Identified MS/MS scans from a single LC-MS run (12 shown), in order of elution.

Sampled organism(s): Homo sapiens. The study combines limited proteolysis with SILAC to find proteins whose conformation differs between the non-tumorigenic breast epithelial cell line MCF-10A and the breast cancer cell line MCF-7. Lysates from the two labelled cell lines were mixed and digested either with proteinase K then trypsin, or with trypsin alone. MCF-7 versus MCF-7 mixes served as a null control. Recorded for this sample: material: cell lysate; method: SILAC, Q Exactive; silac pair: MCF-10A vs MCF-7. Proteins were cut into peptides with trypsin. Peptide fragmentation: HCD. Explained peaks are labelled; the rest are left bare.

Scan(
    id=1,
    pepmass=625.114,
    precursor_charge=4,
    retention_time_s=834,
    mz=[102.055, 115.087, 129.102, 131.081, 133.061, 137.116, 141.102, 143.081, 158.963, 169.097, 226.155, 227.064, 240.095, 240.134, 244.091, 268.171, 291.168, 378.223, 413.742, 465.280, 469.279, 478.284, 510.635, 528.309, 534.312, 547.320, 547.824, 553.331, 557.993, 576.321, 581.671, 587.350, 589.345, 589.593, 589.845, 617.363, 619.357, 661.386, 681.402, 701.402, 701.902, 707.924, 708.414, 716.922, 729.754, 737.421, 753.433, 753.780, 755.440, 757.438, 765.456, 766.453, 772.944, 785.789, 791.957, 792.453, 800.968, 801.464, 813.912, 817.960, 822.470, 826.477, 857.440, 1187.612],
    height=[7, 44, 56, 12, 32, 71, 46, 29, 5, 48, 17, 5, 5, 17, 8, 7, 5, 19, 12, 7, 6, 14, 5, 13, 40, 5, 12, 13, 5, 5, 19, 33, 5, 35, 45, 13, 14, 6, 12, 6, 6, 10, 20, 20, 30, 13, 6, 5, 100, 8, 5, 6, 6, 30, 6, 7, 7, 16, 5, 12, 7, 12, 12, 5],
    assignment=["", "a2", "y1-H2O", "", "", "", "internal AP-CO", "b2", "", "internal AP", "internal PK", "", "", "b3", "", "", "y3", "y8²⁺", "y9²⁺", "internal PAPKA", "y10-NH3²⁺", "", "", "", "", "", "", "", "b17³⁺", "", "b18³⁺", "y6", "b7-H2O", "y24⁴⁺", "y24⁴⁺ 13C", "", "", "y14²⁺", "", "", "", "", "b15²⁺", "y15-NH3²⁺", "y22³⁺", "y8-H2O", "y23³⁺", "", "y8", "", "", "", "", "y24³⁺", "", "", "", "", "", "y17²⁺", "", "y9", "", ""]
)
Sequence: AAPAPKAQKGQKAPAQKAPAPKASGK [0.90]
Elemental formula: C110H189N35O31
Cleavages seen: 10 of 25
Observed mass: 2496.427 Da
Stretches of unproven order: P5-K9, G10-K12, A13-A15, Q16-K17, P19-A20, P21-A23, S24-K26

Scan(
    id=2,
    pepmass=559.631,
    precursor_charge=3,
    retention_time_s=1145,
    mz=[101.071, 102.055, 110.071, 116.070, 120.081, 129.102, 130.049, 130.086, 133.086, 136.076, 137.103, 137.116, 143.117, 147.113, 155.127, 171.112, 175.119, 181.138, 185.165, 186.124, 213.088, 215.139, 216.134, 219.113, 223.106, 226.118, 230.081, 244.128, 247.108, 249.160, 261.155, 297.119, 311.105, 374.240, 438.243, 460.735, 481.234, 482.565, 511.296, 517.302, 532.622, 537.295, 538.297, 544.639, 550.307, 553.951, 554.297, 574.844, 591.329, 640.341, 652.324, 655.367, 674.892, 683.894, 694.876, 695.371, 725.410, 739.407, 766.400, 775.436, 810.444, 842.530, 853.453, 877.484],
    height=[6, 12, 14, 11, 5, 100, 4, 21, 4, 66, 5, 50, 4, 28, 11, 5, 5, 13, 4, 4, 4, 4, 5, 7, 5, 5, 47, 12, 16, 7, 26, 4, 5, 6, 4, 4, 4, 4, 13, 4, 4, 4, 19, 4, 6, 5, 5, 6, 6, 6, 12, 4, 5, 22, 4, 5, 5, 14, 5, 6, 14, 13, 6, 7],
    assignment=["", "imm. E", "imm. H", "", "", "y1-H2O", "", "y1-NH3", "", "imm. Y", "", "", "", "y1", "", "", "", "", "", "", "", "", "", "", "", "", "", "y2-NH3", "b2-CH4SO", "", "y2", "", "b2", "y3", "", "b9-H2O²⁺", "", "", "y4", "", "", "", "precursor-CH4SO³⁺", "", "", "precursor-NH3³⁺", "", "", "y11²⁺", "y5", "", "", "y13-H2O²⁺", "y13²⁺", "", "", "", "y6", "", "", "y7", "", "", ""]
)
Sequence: YM[Oxidation]GKGVSKAVEHINK [0.99]
Elemental formula: C73H121N21O22S
Cleavages seen: 9 of 14
Observed mass: 1675.871 Da
Stretches of unproven order: Y1-M2, G3-K4, G5-K8

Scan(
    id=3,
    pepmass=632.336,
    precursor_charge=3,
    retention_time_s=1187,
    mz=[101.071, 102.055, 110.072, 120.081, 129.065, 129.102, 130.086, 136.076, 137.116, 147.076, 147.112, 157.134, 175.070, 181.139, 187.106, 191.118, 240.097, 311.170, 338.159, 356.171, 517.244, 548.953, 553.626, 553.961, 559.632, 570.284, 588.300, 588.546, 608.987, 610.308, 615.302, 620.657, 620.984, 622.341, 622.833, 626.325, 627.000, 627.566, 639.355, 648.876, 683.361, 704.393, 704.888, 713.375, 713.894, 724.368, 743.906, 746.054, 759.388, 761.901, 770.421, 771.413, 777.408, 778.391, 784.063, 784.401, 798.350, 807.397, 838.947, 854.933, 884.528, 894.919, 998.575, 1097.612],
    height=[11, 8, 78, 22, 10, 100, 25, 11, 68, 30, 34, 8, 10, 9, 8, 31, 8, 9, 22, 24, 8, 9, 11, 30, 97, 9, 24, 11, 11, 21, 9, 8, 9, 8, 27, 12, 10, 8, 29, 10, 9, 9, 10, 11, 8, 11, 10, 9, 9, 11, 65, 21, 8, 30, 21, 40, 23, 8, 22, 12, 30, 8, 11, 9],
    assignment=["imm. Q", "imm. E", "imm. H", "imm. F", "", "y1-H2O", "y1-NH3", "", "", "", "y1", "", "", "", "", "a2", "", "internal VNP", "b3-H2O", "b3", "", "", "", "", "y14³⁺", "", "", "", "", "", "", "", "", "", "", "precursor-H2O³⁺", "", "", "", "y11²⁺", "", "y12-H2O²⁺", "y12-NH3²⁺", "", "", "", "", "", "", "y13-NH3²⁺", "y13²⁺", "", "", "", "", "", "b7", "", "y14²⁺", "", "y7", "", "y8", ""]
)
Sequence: AFHNEAQVNPERKNLK [0.90]
Elemental formula: C82H131N27O25
Cleavages seen: 7 of 15
Observed mass: 1893.986 Da
Stretches of unproven order: A1-F2, N4-E5, A6-Q7, P10-L15

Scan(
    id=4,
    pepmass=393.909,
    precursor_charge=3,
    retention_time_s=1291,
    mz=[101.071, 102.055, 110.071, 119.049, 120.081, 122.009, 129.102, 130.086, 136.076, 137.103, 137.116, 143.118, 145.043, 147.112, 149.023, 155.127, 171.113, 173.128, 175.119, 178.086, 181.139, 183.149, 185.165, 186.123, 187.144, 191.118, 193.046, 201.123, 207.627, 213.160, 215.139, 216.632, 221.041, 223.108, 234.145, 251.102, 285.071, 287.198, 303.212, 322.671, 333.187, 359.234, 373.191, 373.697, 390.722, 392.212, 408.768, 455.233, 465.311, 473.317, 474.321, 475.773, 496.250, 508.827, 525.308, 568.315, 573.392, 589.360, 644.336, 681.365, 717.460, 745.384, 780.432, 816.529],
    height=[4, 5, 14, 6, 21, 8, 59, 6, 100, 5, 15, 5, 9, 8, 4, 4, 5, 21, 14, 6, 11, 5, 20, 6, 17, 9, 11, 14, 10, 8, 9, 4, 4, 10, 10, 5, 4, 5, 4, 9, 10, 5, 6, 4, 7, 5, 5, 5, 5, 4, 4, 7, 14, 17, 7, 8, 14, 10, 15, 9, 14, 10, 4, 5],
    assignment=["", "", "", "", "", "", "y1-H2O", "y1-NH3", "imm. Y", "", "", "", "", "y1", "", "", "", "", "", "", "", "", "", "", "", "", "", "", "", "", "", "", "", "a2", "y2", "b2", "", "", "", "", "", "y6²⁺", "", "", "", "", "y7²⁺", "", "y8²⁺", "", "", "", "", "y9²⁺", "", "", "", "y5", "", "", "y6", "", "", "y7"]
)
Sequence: YSLVKNKISK [0.99]
Elemental formula: C54H94N14O15
Cleavages seen: 7 of 9
Observed mass: 1178.705 Da
Stretches of unproven order: N6-I8

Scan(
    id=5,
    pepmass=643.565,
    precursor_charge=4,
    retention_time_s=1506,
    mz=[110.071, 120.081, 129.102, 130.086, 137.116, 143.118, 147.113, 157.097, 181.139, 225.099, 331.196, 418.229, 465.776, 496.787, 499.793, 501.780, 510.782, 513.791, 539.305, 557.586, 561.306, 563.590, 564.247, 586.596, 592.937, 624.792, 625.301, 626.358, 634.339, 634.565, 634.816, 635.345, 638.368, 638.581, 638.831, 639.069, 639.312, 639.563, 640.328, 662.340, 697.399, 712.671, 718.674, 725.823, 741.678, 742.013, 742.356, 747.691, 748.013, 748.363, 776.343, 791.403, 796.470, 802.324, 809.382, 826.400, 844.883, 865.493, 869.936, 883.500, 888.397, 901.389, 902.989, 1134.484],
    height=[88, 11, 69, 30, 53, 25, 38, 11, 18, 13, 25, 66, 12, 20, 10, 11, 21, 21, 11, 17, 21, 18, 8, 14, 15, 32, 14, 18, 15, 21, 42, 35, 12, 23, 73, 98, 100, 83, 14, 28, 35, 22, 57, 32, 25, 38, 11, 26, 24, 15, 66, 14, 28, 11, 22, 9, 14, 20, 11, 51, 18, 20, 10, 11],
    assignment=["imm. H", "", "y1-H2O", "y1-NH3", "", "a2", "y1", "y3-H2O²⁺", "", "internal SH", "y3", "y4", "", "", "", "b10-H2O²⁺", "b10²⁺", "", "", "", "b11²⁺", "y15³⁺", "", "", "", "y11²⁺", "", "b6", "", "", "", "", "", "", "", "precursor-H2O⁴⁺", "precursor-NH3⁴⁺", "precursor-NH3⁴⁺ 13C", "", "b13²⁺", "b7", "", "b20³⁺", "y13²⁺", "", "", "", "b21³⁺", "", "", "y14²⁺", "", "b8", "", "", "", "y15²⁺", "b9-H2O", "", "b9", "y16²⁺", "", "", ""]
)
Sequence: AVGRLEAVSHTSDMHRGYADSPSK [0.90]
Elemental formula: C107H171N35O37S
Cleavages seen: 10 of 23
Observed mass: 2570.231 Da
Stretches of unproven order: A1-E6, S12-D13, M14-D20, P22-S23

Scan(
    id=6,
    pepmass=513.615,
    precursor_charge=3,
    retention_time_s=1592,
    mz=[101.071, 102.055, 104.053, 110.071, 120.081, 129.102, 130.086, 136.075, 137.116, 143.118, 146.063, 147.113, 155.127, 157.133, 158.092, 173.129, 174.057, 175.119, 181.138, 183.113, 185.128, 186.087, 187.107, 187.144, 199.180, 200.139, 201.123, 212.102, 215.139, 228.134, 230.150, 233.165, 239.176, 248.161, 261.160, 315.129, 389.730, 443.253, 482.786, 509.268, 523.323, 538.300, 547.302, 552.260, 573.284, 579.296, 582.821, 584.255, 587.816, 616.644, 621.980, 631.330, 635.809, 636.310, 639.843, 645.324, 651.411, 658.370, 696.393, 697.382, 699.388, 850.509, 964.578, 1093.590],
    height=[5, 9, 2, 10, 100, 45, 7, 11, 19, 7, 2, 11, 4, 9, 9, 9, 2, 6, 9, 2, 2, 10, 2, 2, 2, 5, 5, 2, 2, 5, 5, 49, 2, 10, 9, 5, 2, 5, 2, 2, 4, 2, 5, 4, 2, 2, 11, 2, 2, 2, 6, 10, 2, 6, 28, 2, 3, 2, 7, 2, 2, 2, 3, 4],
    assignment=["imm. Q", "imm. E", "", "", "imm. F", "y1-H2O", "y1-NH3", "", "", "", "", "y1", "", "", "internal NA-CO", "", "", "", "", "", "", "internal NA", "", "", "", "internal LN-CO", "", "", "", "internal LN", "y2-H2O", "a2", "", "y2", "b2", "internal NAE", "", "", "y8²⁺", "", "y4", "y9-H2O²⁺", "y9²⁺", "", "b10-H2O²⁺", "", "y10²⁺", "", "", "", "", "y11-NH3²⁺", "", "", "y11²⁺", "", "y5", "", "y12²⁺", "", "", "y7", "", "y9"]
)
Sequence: FLNAENAQKFKTK [0.99]
Elemental formula: C70H111N19O20
Cleavages seen: 10 of 12
Observed mass: 1537.823 Da
Stretches of unproven order: A7-Q8, F10-K11

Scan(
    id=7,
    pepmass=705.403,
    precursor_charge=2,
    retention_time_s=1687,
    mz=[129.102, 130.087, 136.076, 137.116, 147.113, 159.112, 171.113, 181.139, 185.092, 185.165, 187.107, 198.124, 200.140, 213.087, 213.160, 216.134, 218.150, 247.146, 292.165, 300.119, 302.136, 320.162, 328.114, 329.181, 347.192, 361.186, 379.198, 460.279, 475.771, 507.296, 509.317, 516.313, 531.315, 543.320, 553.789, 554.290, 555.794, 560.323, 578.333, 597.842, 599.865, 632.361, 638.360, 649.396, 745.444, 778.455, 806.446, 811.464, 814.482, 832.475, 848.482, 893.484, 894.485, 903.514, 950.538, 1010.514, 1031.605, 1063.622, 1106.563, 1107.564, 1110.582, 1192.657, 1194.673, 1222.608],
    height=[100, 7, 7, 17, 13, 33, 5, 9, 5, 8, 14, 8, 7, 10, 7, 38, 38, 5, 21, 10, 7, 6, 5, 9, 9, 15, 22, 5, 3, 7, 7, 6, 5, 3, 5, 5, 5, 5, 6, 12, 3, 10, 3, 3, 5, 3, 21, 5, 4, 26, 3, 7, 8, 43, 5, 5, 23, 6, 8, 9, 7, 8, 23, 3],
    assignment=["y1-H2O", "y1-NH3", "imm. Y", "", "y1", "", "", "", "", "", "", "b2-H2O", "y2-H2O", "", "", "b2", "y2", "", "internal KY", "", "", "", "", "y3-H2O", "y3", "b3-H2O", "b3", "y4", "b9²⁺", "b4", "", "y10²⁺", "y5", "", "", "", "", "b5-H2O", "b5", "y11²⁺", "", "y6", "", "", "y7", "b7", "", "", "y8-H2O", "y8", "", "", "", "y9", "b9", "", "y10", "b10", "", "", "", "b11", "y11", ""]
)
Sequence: SKYKASITALEAK [0.99]
Elemental formula: C63H108N16O20
Cleavages seen: 11 of 12
Observed mass: 1408.791 Da
Stretches of unproven order: S1-K2

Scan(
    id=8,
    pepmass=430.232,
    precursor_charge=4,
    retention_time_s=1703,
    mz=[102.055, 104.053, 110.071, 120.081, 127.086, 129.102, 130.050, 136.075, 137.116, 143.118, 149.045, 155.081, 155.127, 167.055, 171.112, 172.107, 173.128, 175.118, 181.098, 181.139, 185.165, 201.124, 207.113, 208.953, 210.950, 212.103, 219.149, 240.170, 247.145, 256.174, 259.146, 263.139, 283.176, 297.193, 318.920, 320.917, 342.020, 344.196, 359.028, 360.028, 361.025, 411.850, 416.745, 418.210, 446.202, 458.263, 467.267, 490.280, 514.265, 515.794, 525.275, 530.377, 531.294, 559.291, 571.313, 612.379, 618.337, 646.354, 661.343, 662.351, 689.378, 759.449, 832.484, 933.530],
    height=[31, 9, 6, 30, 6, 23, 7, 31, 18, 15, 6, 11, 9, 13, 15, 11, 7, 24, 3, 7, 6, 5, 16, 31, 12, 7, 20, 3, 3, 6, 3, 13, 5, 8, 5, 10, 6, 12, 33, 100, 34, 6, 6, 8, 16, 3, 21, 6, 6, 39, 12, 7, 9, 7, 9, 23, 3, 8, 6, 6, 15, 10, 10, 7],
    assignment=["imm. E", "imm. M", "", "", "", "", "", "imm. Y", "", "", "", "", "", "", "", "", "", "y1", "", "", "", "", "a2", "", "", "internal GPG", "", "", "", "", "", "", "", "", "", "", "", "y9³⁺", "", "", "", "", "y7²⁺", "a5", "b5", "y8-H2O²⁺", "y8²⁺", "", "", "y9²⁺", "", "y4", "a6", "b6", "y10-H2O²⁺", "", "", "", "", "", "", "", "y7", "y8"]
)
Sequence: AYGPGIEPTGNMVKKR [0.90]
Elemental formula: C75H124N22O22S
Cleavages seen: 7 of 15
Observed mass: 1716.899 Da
Stretches of unproven order: A1-G5, G10-M12, V13-K15

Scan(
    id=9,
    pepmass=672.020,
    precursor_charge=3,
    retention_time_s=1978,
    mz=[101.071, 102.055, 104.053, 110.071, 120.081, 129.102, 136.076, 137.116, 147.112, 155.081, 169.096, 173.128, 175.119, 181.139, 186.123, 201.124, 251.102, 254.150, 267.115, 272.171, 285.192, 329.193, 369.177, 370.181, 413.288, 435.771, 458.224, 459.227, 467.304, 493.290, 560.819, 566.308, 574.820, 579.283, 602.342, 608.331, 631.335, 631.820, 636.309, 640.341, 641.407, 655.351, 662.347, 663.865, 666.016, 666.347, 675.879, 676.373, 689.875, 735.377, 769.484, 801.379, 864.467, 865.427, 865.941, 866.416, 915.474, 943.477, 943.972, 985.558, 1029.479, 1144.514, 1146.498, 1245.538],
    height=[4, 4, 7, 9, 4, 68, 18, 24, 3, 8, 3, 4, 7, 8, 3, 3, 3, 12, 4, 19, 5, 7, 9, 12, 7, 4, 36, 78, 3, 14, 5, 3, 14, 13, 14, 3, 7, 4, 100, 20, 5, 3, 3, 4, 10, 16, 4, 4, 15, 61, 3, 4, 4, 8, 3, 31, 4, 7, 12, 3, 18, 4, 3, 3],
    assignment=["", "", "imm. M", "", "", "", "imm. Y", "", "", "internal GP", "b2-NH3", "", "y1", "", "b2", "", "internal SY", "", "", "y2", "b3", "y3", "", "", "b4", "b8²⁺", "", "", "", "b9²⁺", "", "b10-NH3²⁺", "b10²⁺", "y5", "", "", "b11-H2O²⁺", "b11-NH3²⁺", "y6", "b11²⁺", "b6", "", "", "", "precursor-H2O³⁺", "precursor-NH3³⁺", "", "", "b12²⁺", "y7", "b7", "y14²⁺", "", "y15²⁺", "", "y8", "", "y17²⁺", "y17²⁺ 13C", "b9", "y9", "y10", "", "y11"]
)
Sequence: KGVKIDKTDYMVGSYGPR [0.99]
Elemental formula: C89H144N24O27S
Cleavages seen: 15 of 17
Observed mass: 2013.038 Da
Stretches of unproven order: I5-D6, S14-Y15

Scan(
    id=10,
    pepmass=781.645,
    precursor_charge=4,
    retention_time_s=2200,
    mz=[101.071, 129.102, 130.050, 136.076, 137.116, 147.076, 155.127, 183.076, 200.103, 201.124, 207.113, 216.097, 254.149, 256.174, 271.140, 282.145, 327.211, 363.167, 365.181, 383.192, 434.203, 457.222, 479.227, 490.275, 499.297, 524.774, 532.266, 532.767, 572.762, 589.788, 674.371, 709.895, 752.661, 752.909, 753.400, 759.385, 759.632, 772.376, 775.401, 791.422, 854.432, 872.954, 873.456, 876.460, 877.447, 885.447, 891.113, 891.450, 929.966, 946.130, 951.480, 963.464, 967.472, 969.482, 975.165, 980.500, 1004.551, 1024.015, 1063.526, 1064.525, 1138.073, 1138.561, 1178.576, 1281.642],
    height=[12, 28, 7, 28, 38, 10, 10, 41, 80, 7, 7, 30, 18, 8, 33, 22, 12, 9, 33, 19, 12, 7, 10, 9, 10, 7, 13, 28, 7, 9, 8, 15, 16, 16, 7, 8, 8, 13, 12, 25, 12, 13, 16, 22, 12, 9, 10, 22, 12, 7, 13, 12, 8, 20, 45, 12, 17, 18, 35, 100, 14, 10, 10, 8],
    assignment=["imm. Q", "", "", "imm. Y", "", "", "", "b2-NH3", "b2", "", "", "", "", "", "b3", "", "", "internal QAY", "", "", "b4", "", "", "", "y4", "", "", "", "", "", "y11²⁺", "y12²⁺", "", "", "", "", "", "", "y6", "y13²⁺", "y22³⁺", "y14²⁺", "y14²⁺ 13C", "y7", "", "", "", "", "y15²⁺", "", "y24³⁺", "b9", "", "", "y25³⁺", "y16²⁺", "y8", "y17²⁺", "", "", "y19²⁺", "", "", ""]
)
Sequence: AQAYQTGKDISTNYYASQKKTFEINPR isolated at M+1 [0.90]
Elemental formula: C138H212N38O45
Cleavages seen: 17 of 26
Observed mass: 3122.551 Da (M+1 peak)
Stretches of unproven order: A1-Q2, T6-K8, S17-K19, F22-E23, I24-R27

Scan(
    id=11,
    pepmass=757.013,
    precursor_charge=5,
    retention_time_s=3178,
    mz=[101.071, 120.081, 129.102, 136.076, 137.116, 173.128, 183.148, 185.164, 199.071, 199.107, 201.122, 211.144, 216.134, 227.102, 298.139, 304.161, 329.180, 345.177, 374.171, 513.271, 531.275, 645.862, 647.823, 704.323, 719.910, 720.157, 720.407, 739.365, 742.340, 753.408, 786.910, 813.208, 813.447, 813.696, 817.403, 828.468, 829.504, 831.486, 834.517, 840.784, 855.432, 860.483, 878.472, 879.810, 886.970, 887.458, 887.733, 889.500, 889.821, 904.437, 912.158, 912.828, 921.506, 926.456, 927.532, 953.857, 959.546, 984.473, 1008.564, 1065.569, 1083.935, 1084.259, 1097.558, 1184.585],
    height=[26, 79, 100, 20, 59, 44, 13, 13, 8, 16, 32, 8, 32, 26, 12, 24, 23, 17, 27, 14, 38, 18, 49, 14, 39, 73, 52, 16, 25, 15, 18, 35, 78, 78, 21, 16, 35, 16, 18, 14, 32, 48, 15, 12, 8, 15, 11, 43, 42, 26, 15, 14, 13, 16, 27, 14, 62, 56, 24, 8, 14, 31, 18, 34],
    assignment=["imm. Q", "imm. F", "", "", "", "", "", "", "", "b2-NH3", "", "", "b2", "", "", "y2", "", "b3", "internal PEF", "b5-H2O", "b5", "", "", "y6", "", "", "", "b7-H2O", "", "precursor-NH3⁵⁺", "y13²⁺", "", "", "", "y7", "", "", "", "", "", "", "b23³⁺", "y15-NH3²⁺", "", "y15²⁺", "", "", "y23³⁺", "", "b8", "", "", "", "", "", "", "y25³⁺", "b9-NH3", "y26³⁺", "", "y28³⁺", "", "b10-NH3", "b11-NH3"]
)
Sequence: SKESVPEFPLSPPKKKDLSLEEIQKKLEAAEER isolated at M+1 [0.85] / none of these [0.15]
Elemental formula: C168H279N43O55
Cleavages seen: 12 of 32
Observed mass: 3780.029 Da (M+1 peak)
Stretches of unproven order: S1-K2, S4-V5, P6-E7, P9-L10, S11-L18, S19-L20, E21-I23, Q24-K26, E28-E31, E32-R33

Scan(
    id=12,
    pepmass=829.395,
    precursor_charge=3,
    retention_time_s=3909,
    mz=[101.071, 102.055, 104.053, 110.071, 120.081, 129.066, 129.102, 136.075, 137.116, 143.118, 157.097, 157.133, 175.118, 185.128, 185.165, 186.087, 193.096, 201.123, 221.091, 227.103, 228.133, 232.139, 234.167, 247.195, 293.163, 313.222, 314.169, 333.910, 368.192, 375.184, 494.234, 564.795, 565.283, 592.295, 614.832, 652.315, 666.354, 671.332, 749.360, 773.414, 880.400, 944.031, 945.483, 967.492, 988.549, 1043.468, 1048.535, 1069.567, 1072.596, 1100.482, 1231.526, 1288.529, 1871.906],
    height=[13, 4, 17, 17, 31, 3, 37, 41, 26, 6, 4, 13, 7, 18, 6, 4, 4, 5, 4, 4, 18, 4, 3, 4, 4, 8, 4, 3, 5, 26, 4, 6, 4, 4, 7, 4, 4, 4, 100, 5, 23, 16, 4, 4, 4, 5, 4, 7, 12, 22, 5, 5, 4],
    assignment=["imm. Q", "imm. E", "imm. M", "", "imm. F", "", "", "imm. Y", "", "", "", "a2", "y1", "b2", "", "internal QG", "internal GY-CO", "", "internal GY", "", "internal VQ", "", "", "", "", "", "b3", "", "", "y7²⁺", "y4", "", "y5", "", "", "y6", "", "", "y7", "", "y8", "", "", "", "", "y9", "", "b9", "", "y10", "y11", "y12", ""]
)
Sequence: LAEAFKYFVQGMGYMPSASMTR isolated at M+1 [0.90]
Elemental formula: C112H169N27O31S3
Cleavages seen: 13 of 21
Observed mass: 2485.163 Da (M+1 peak)
Stretches of unproven order: L1-A2, A4-V9, S19-T21